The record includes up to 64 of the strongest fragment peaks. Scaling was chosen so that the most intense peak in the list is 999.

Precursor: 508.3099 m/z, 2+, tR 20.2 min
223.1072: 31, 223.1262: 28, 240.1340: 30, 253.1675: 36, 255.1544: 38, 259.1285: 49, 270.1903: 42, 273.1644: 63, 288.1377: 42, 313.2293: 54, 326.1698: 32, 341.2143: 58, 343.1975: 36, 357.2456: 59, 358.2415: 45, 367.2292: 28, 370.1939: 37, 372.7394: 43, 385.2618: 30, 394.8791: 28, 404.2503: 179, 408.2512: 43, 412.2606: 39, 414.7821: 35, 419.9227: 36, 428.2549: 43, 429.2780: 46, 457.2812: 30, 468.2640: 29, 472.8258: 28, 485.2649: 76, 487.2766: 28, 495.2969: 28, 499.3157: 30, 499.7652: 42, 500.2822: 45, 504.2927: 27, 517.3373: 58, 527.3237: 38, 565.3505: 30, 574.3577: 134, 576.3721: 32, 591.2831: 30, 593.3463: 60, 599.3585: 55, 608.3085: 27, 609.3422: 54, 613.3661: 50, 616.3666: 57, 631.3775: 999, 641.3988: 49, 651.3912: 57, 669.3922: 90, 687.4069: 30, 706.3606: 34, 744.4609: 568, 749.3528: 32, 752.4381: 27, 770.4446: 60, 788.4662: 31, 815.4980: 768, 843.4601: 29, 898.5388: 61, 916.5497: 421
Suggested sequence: VTAIGGLKEK (0.99)
Theoretical neutral mass: 1014.6073 Da; Backbone bonds with an ion: 7 of 9; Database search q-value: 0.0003; Observed mass: 1014.605 Da
Labelled peaks:
mz,ion
259.1285,y(2)-NH3+
343.1975,int. TAIG
367.2292,b(4)-H2O+
372.7394,y(7)++
404.2503,y(3)+
408.2512,y(8)++
499.3157,y(4)-H2O+
517.3373,y(4)+
574.3577,y(5)+
613.3661,y(6)-H2O+
631.3775,y(6)+
744.4609,y(7)+
815.4980,y(8)+
898.5388,y(9)-H2O+
916.5497,y(9)+

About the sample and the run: The sample was sourced from Caulobacter vibrioides NA1000. The sample: strain: NA1000; material: whole cells. Digested with trypsin. Measured on timsTOF Pro.